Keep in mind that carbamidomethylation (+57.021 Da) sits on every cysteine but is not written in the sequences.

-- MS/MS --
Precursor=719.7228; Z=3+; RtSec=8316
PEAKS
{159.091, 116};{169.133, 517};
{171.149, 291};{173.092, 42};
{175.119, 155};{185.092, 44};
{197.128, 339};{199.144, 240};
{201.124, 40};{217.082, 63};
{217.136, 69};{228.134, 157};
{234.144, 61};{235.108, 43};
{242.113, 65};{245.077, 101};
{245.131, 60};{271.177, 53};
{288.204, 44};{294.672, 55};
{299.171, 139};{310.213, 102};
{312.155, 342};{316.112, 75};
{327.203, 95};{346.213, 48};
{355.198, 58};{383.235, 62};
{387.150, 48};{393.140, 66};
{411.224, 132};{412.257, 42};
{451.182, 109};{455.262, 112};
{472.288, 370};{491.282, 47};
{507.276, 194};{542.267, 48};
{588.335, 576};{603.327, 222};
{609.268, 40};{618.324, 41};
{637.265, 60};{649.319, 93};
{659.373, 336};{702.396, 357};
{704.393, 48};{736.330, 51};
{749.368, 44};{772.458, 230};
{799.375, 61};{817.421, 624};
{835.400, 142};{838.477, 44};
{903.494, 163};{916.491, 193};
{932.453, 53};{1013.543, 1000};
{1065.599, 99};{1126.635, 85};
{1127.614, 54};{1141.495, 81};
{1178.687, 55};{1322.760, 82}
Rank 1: VVFSTDWPVIPVDVMPSLR
Match probability: 45%
Also possible: VVFSTDWPVIPVDVMPSIR - 45%
Precursor neutral mass: 2156.147 Da
Fragment annotation for the first candidate: y1 (175.119), y2 (288.204), y4 (472.288), y5 (603.327), y6 (702.396), y7 (817.421), y8 (916.491), y9 (1013.543), y9++ (507.276), y10 (1126.635), y12 (1322.760), b2 (199.144), b3 (346.213), b6 (649.319), b7 (835.400), b8 (932.453), y2-NH3 (271.177), y4-NH3 (455.262), y4-NH3++ (228.134), a2 (171.149), internal-PV-CO (169.133), internal-PS (185.092), internal-PV (197.128), internal-SL (201.124), internal-TD (217.082), internal-FS (235.108), internal-PVI (310.213), internal-PVD (312.155), internal-PVDV (411.224), internal-FSTD (451.182), internal-PVDVM (542.267), immonium W (159.091)

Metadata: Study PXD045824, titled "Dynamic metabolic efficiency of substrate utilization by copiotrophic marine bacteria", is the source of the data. The study covers Alteromonas macleodii and Ruegeria pomeroyi DSS-3. Conditions of this sample: strain: DSS-3; material: cells; medium: glucose + acetate. Digested with trypsin. The measurements were made on Orbitrap Fusion.